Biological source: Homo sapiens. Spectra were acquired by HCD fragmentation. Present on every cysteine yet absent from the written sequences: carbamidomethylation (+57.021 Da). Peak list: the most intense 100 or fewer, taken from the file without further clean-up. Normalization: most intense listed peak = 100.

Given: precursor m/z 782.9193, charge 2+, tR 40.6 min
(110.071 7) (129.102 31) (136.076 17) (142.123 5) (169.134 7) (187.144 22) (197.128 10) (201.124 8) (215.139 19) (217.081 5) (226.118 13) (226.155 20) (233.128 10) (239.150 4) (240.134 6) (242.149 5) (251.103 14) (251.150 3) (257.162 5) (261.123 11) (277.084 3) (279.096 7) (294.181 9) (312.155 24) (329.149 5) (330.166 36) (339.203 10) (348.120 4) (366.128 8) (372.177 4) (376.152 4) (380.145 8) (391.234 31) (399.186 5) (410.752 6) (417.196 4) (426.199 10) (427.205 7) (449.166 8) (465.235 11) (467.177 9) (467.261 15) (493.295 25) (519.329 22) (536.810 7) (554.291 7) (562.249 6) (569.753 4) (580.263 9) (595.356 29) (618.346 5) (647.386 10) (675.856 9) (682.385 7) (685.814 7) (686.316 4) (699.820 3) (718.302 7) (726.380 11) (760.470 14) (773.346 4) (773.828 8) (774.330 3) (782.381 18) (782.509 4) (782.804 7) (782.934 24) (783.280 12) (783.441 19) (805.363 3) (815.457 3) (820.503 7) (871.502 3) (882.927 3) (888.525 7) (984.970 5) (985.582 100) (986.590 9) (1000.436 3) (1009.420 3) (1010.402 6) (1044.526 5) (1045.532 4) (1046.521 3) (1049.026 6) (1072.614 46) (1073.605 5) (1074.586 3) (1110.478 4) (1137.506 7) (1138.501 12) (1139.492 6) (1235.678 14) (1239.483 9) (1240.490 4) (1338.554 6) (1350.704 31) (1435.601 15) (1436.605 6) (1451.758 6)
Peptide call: LTDYSPQLQKPKF, 99%
Modified residues: none; Chemical formula: C73H113N17O21; Theoretical neutral mass: 1563.8297 Da; Source protein: Ornithine transcarbamylase, mitochondrial (OTC, P00480); Protein's organism: Homo sapiens; Observed mass: 1563.824 Da
Ion assignments:
* 294.18 = y2
* 391.23 = y3
* 519.33 = y4
* 647.39 = y5
* 760.47 = y6
* 888.53 = y7
* 985.58 = y8
* 493.30 = y8 2+
* 1072.61 = y9
* 536.81 = y9 2+
* 1235.68 = y10
* 618.35 = y10 2+
* 1350.70 = y11
* 675.86 = y11 2+
* 1451.76 = y12
* 726.38 = y12 2+
* 215.14 = b2
* 330.17 = b3
* 580.26 = b5
* 1046.52 = b9
* 871.50 = y7-NH3
* 197.13 = b2-H2O
* 312.16 = b3-H2O
* 562.25 = b5-H2O
* 187.14 = a2
* 217.08 = TD internal
* 226.12 = PQ internal
* 226.16 = KP internal
* 242.15 = QL internal
* 251.10 = YS internal
* 257.16 = QK internal
* 279.10 = DY internal
* 339.20 = PQL internal
* 348.12 = DYS-H2O internal
* 366.13 = DYS internal
* 380.15 = TDY internal
* 467.18 = TDYS internal
* 467.26 = PQLQ internal
* 595.36 = PQLQK internal
* 136.08 = imm(Y)
* 986.59 = y8 isotope